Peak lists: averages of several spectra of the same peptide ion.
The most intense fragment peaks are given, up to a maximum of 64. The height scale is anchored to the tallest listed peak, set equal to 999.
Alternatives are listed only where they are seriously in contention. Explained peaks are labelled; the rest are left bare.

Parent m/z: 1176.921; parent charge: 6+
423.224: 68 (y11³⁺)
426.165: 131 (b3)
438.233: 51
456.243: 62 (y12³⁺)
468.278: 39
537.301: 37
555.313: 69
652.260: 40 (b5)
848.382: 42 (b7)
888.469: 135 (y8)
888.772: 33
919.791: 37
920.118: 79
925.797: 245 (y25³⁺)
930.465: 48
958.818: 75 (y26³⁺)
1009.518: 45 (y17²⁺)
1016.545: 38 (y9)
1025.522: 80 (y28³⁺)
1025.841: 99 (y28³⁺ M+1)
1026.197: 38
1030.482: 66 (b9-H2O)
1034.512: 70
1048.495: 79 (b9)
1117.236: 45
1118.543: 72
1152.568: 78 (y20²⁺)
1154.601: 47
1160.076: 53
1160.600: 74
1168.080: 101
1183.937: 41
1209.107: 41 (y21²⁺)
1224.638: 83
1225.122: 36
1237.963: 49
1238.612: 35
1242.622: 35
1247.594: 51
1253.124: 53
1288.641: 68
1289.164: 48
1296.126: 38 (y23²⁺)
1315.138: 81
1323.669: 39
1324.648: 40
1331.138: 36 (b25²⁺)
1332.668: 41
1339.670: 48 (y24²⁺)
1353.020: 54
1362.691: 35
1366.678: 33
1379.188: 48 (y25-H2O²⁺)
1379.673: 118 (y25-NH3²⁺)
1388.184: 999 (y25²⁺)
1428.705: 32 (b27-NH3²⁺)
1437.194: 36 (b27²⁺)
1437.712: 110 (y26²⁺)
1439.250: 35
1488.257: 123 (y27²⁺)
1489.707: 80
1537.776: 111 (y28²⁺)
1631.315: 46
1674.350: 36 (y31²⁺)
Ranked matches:
  DYFPEPVTVSWNSGALTSGVHTFPAVLQ[+0.9840]SSGLYSLSSVVTVPSSSLGTQTYIC[+57.0215]NVNHKPSNTKVDK (45%)
  DYFPEPVTVSWN[+0.9840]SGALTSGVHTFPAVLQSSGLYSLSSVVTVPSSSLGTQTYIC[+57.0215]NVNHKPSNTKVDK (40%)
Localization is not certain.

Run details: The method of fragmentation was HCD.